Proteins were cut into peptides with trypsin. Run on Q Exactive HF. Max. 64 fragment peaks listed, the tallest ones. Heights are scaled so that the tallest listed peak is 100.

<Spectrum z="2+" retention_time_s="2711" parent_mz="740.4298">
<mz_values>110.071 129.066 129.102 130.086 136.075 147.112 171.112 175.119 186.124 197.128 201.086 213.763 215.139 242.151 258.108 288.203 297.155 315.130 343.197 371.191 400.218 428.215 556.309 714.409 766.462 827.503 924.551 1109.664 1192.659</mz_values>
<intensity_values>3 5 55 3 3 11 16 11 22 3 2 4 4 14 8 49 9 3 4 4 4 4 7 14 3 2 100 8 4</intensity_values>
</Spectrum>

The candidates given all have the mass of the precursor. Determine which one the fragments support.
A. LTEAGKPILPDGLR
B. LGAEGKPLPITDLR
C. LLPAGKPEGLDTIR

Choose B, LGAEGKPLPITDLR.

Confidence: confident, 99%
Marked peaks:
int GA	129.066
b2	171.112
y1	175.119
int GK	186.124
int IT-H2O	197.128
int AE	201.086
int IT	215.139
b3	242.151
int GAE	258.108
y2	288.203
int GAEG	315.130
a4	343.197
b4	371.191
a5	400.218
b5	428.215
b6	556.309
y6	714.409
y7	827.503
y8	924.551
y10	1109.664
b12	1192.659